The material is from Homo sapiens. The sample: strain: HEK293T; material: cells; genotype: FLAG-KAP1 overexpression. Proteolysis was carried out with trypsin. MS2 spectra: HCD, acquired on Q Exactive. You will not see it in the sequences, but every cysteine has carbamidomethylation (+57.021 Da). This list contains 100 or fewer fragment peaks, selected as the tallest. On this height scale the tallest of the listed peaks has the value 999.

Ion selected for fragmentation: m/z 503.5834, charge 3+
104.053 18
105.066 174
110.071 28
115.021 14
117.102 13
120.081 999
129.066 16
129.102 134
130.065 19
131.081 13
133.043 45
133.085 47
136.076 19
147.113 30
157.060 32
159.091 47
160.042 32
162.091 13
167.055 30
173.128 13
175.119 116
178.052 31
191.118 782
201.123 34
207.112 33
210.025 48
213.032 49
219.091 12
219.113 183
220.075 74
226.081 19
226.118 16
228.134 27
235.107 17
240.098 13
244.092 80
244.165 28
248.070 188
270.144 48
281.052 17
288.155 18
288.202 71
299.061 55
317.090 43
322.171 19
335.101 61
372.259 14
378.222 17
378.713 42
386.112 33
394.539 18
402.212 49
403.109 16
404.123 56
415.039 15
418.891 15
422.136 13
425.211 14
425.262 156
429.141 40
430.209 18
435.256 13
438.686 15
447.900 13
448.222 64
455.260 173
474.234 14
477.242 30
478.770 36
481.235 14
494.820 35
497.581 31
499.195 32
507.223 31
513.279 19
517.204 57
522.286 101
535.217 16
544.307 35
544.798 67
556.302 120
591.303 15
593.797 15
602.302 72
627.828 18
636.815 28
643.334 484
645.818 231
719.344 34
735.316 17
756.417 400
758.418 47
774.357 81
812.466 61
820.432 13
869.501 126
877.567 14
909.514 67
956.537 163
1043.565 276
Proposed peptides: {"AFSCSSLLSMHLR": "99%"}
Modified residues: only the fixed ones
Monoisotopic mass: 1507.7276 Da
Matched intensity: 69%
Bond coverage: 11 of 12
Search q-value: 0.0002
Protein: Zinc finger protein 74 (ZNF74, Q16587)
Location: 340-352
Protein's organism: Homo sapiens
Peak identities: y1 +R at 175.119, y2 +L at 288.202, y3 +H at 425.262, y4 +M at 556.302, y5 +S at 643.334, y5(2+) at 322.171, y6 +L at 756.417, y6(2+) at 378.713, y7 +L at 869.501, y7(2+) at 435.256, y8 +S at 956.537, y8(2+) at 478.770, y9 +S at 1043.565, y9(2+) at 522.286, y10(2+) +C at 602.302, y11(2+) +S at 645.818, b2 +AF at 219.113, y4-NH3(2+) at 270.144, y9-H2O(2+) at 513.279, y11-H2O(2+) at 636.815, b7-H2O at 735.316, a2 at 191.118, prec-H2O(3+) at 497.581, internal SL-CO at 173.128, internal SL at 201.123, internal FS-CO at 207.112, internal SC-CO at 220.075, internal FS at 235.107, internal SC at 248.070, internal SSL at 288.155, internal SCS-H2O at 317.090, internal SCS at 335.101, internal SCSS at 422.136, Imm-M at 104.053, Imm-H at 110.071, Imm-F at 120.081, Imm-C(cam) at 133.043